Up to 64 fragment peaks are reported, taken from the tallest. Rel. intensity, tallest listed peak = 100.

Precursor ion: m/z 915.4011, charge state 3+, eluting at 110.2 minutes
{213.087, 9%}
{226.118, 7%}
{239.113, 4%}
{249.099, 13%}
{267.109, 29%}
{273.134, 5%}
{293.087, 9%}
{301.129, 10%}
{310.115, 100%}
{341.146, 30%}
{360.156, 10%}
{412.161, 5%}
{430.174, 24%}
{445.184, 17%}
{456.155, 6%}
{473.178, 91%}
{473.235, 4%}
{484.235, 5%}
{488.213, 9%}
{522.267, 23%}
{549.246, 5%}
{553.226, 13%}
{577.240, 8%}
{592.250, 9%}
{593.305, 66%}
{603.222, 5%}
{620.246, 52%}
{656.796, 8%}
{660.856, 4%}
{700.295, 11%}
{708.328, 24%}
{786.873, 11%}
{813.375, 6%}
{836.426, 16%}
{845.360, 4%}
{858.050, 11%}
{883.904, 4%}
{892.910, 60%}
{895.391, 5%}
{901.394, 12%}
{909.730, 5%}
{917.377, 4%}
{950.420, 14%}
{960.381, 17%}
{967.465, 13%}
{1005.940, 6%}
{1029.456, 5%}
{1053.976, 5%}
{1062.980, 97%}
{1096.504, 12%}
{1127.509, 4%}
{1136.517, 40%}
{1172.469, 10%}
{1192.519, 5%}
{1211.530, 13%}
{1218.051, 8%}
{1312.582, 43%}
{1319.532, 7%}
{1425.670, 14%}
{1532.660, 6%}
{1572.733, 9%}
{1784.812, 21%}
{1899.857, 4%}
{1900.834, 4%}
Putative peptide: [Carbamyl]-EHYFPQDPDFITDEMKDAPSYR
Probability: 90%
Molecular formula: C122H170N30O41S
Calculated monoisotopic mass: 2743.1860 Da
Error: -1.7 ppm
Explained intensity: 85%
Bond coverage: 16 of 21
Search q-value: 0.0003
Neutral mass: 2743.181 Da
Order taken from the database: P5-Q6, P8-D9, P19-R22
Marked peaks: [(310.115, "b2"), (1062.980, "y18^2"), (473.178, "b3"), (593.305, "y5"), (892.910, "y15^2"), (620.246, "b4"), (1312.582, "y11"), (1136.517, "y19^2"), (341.146, "internal PQD"), (708.328, "y6"), (522.267, "y4"), (1784.812, "y15"), (960.381, "b7"), (445.184, "a3"), (836.426, "y7"), (950.420, "y16^2"), (1425.670, "y12"), (553.226, "internal PQDPD"), (1211.530, "y10"), (967.465, "y8"), (1096.504, "y9"), (858.050, "y21^3"), (786.873, "y13^2"), (700.295, "internal PQDPDF"), (360.156, "internal PDF"), (301.129, "internal HY"), (1172.469, "b9"), (213.087, "internal DP"), (488.213, "internal FPQD"), (1572.733, "y13"), (592.250, "a4"), (656.796, "y11^2"), (1218.051, "y20^2"), (1319.532, "b10"), (226.118, "internal PQ"), (1005.940, "y17-NH3^2"), (1053.976, "y18-H2O^2"), (909.730, "precursor-NH3^3"), (273.134, "internal HY-CO"), (484.235, "y8^2"), (1899.857, "y16"), (883.904, "y15-H2O^2"), (845.360, "b6"), (1127.509, "y19-H2O^2")]

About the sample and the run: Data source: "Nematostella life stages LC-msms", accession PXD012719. Species: Nematostella vectensis. Eggs dejellied with cysteine; lysis in 8 M urea/ammonium bicarbonate, DTT/iodoacetamide, trypsin digestion, C18 StageTip desalting; nanoUHPLC 180-min gradient on 50 cm PepMap C18, Q Exactive Plus, data-dependent top-15 HCD. Protein cleavage by trypsin. The method of fragmentation was HCD.